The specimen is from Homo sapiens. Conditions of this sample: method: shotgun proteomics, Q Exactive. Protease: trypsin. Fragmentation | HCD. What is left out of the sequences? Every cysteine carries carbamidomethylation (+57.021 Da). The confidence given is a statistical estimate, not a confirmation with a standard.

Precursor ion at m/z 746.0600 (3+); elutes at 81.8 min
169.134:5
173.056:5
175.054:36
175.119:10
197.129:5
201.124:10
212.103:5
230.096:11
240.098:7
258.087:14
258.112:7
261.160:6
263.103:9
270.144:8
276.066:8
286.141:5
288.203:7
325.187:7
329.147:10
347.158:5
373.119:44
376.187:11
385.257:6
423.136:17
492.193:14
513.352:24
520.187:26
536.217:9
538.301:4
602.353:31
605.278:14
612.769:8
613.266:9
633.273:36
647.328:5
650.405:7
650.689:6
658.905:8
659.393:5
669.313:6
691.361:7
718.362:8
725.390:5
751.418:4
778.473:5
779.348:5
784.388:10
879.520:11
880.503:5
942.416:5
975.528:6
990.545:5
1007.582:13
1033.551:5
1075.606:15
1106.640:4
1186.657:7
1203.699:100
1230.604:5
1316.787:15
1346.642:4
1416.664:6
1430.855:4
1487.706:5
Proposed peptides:
1) [Carbamyl]-MIPCDFLIPVQTQHPIRK (very strong)
Monoisotopic mass: 2235.1657 Da; Explained intensity: 57%; Source protein: Glucose-6-phosphate isomerase (GPI, P06744); Organism: Homo sapiens; Stretches of unproven order: I2-L7, P15-K18
Ion assignments:
169.134:5 ?
173.056:5 ?
175.054:36 b(1)
175.119:10 ?
197.129:5 ?
201.124:10 ?
212.103:5 ?
230.096:11 ?
240.098:7 ?
258.087:14 ?
258.112:7 ?
261.160:6 ?
263.103:9 ?
270.144:8 ?
276.066:8 ?
286.141:5 ?
288.203:7 ?
325.187:7 int. PVQ
329.147:10 ?
347.158:5 ?
373.119:44 int. PCD
376.187:11 int. DFL
385.257:6 ?
423.136:17 int. CDF
492.193:14 ?
513.352:24 y(4)
520.187:26 int. PCDF
536.217:9 int. CDFL
538.301:4 ?
602.353:31 y(10)++
605.278:14 ?
612.769:8 ?
613.266:9 ?
633.273:36 int. PCDFL
647.328:5 ?
650.405:7 y(5)
650.689:6 ?
658.905:8 y(11)++
659.393:5 ?
669.313:6 ?
691.361:7 ?
718.362:8 ?
725.390:5 ?
751.418:4 ?
778.473:5 y(6)
779.348:5 ?
784.388:10 ?
879.520:11 y(7)
880.503:5 ?
942.416:5 ?
975.528:6 ?
990.545:5 y(8)-NH3
1007.582:13 y(8)
1033.551:5 ?
1075.606:15 ?
1106.640:4 y(9)
1186.657:7 y(10)-NH3
1203.699:100 y(10)
1230.604:5 ?
1316.787:15 y(11)
1346.642:4 ?
1416.664:6 ?
1430.855:4 ?
1487.706:5 ?